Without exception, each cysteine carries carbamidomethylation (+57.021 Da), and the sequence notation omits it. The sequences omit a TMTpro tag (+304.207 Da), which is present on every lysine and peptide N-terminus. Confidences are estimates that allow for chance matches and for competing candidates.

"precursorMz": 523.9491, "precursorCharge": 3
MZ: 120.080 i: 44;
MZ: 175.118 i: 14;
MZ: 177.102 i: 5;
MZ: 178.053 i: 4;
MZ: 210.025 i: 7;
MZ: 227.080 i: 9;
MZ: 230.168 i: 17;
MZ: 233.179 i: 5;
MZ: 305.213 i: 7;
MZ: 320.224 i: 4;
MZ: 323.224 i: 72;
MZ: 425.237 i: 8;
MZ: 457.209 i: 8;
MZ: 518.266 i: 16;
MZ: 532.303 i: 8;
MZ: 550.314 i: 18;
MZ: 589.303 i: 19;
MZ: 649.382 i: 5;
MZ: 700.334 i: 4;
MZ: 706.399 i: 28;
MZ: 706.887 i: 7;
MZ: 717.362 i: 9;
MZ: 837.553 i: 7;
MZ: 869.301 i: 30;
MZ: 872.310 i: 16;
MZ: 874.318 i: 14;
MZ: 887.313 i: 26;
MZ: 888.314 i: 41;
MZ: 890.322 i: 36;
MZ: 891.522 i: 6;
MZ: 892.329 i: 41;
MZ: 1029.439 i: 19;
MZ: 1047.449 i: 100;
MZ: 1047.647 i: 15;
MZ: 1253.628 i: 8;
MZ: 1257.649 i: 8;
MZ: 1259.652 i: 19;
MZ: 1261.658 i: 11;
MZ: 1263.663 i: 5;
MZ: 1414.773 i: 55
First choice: SASVGFQAGAQSR
Reliability: very strong
Other contenders: -
Precursor error: +1.5 ppm | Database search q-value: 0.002 | Measured neutral mass: 1568.825 Da | Cleavage: one end was not made by the enzyme | Stretches of unproven order: S1-S3, G9-S12
Assigned peaks: 120.080 is Imm-F | 175.118 is y1 | 305.213 is intact tag | 518.266 is y5 | 532.303 is b3-H2O | 550.314 is b3 | 589.303 is y6 | 649.382 is b4 | 700.334 is y7-NH3 | 706.399 is b5 | 717.362 is y7

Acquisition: Protein digestion was performed with trypsin. The mass spectrometer used for acquisition was Orbitrap Exploris 480. Charge deconvolution was applied to those fragments whose charge was readable.